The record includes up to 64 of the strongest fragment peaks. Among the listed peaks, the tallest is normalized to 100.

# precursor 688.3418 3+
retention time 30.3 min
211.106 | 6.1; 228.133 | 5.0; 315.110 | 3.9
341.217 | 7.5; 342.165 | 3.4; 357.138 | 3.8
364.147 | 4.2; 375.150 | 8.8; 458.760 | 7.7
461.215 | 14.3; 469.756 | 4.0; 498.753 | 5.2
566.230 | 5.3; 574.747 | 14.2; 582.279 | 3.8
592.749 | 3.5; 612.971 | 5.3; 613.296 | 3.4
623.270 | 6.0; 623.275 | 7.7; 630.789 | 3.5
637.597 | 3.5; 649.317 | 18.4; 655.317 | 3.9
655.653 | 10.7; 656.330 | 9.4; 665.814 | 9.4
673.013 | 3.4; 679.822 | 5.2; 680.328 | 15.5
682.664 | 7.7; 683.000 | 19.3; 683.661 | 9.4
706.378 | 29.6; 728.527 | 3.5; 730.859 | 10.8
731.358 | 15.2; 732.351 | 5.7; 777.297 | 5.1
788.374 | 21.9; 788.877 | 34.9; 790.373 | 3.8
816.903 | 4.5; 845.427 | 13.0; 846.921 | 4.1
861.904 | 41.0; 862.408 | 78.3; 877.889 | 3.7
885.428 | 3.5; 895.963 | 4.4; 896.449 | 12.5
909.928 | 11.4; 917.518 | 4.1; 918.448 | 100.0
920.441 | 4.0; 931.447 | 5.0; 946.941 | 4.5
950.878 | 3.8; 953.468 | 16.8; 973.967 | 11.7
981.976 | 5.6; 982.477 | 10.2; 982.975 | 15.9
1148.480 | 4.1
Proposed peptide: VQIFDTTLRDGEQVPGC[Carbamidomethyl]K
Confidence: 0.90
Mods: carbamidomethylation on C17; Molecular formula: C88H143N25O30S; Monoisotopic mass: 2062.0153 Da; Precursor mass error: -5.7 ppm; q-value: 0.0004; Residues the ladder does not order: T7-V14, P15-K18
Fragment annotation:
mz,ion
918.448,y16²⁺
862.408,y15²⁺ isotope
861.904,y15²⁺
788.877,y14²⁺ isotope
788.374,y14²⁺
982.975,y17²⁺ isotope
680.328,y12²⁺
731.358,y13²⁺ isotope
461.215,y4
973.967,y17-NH3²⁺
909.928,y16-NH3²⁺
730.859,y13²⁺
982.477,y17²⁺
682.664,p-NH3³⁺
341.217,b3
211.106,b2-NH3
679.822,b12-NH3²⁺
228.133,b2
364.147,internal FDT
315.110,internal PGC[Carbamidomethyl]
655.317,y17³⁺

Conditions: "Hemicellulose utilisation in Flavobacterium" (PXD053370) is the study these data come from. Sampled organism(s): Flavobacterium sp. F52. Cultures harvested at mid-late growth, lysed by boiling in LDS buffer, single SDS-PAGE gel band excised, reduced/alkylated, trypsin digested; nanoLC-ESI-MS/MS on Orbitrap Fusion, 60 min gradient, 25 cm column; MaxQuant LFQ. The sample: strain: DSM2064 (UW101); material: whole cells; medium: minimal A medium with glucose. Protease used: trypsin. What were the spectra measured on? Orbitrap Fusion.